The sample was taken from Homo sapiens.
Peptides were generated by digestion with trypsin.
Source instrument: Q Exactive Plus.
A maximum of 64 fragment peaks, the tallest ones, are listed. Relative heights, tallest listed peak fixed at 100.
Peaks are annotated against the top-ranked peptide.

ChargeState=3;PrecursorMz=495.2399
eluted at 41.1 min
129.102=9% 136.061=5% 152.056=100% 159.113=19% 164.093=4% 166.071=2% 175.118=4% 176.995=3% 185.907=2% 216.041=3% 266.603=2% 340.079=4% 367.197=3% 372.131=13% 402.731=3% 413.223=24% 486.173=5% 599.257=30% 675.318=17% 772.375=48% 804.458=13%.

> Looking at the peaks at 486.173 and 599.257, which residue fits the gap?
The gap equals 113.084 and corresponds to leucine or isoleucine (L/I), which has a residue mass of 113.084.

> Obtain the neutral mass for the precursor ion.
It is 1482.698 Da, since (m/z − 1.00728) × 3 gives that value.

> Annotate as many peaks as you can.
175.118: y1 +R | 413.223: y3 +HT | 675.318: y5 +FD | 772.375: y6 +P | 372.131: b2 +Y[Phospho]K | 486.173: b3 +N | 599.257: b4 +I | 216.041: a1

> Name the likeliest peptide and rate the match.
#1 Y[Phospho]KNILPFDHTR | 0.99